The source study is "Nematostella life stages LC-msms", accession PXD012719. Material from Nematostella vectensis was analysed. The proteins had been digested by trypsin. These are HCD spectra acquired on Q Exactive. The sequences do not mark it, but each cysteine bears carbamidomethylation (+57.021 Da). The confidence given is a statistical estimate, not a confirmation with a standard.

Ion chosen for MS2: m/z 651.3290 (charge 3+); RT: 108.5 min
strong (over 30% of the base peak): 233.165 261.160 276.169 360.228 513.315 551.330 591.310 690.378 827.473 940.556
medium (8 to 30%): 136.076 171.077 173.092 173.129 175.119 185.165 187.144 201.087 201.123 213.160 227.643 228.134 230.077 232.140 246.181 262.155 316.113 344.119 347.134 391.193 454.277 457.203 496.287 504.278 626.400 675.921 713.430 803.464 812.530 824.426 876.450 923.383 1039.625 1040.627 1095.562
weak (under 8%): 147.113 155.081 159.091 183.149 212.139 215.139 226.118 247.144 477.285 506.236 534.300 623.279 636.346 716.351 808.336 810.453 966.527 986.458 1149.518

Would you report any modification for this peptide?
No, none.

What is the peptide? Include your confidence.
AEDLNWKEYLVSIESR - secure

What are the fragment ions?
136.076  Y immonium
159.091  W immonium
173.092  a2
175.119  y1
201.087  b2
316.113  b3
391.193  y3
504.278  y4
591.310  y5
690.378  y6
803.464  y7
876.450  y14++
966.527  y8
986.458  b8
1095.562  y9
1149.518  b9

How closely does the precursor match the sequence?
Theoretical m/z = 651.3302, thus error = -1.8 ppm.

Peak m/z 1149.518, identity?
At m/z 1149.518: b9, corresponding to the first 9 residues (AEDLNWKEY), charge 1+.

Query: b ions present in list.
b2, b3, b8 and b9.

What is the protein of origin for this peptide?
Pteridine reductase (NEMVEDRAFT_v1g203195, A7RWI1), residues 105 to 120.